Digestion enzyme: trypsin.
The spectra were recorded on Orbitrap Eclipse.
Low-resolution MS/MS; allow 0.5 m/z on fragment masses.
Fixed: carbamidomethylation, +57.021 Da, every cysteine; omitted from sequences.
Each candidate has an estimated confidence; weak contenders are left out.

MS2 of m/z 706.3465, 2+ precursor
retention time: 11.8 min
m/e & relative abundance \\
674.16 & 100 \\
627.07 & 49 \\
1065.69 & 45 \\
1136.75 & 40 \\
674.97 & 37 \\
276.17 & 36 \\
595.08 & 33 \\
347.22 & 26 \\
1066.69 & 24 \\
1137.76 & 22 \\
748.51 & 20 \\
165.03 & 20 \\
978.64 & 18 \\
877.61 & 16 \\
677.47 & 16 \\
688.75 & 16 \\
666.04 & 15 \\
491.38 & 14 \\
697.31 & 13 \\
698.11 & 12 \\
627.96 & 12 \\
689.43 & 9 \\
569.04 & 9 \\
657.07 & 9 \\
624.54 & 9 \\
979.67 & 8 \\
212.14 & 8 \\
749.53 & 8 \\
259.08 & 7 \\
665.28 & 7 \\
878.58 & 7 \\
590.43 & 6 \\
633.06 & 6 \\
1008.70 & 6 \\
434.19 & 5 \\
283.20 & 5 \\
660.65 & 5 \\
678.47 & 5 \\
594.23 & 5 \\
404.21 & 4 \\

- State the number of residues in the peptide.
  Residues: 13.

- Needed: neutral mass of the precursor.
  By the relation M = (m/z − 1.00728) × 2, M is 1410.678 Da.

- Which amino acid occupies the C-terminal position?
  That is lysine (K).

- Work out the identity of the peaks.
  y3 = 404.21, y4 = 491.38, y5 = 590.43, y6 = 677.47, y7 = 748.51, y8 = 877.61, y9 = 978.64, y10 = 1065.69, y11 = 1136.75, y11 2+ = 569.04, y12 2+ = 633.06, b2 = 276.17, b3 = 347.22, b4 = 434.19, b10 = 1008.70, b2-NH3 = 259.08, p-H2O 2+ = 697.31, y6 M+1 = 678.47, y7 M+1 = 749.53, y8 M+1 = 878.58, y9 M+1 = 979.67, y10 M+1 = 1066.69, y11 M+1 = 1137.76

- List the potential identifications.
  M(ox)QASTEASVSTRK
Conf.: 0.99
Other possibilities: -

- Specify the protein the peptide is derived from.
  Transmembrane protein (TGME49_216180, A0A125YZ88), residues 133 to 145.